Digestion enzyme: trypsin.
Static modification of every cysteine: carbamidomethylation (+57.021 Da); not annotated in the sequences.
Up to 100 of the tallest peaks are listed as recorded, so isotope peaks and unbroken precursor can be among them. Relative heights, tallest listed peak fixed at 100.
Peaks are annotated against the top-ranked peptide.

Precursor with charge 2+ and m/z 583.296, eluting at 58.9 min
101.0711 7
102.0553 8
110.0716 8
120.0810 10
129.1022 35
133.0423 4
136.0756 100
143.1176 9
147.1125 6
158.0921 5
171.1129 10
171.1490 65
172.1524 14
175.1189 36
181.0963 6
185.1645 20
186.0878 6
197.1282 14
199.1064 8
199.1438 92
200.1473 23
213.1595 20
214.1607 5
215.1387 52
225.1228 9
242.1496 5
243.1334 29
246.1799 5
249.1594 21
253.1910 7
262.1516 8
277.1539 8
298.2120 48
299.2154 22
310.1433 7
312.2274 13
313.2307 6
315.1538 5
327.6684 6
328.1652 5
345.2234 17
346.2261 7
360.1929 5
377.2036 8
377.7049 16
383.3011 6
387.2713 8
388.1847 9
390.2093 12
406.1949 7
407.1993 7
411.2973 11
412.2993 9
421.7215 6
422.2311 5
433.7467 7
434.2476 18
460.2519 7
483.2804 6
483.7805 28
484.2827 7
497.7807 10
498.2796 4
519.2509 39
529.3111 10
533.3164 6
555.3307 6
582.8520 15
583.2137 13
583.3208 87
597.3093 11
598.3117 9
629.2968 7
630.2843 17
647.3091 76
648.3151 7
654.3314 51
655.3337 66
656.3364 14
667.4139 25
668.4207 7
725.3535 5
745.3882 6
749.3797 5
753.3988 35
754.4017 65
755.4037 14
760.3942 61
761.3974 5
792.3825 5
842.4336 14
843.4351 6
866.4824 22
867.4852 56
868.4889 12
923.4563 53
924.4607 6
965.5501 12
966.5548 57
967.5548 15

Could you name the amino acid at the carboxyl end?
Arginine, i.e. R.

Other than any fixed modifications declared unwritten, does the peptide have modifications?
The answer is no.

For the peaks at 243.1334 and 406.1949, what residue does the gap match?
gap=163.0615; residue=tyrosine (Y); residue mass=163.0633

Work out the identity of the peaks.
- immonium Y, 136.0756
- y5, 647.3091
- y6, 760.3942
- y7, 923.4563
- a2, 215.1387
- y4, 519.2509
- y1, 175.1189
- b2, 243.1334
- y5-NH3, 630.2843
- y3, 390.2093
- b3-H2O, 388.1847
- b2-H2O, 225.1228
- a1, 102.0553
- y2, 262.1516
- y5-H2O, 629.2968
- b3, 406.1949
- y5 13C, 648.3151
- immonium Q, 101.0711
- y7 13C, 924.4607
- y6 13C, 761.3974
- y5-H2O++, 315.1538
- y1-NH3, 158.0921

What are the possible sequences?
ELYLQEQSR
Confidence: high
Likely co-fragmented peptide: VVVLVGHDAVR, 2+, precursor 582.35. Ions: b2 199.1438, b3 298.2120, y3 345.2234, b4 411.2973, y4 460.2519, y5 597.3093, y6 654.3314, y7 753.3988, y8 866.4824, y9 965.5501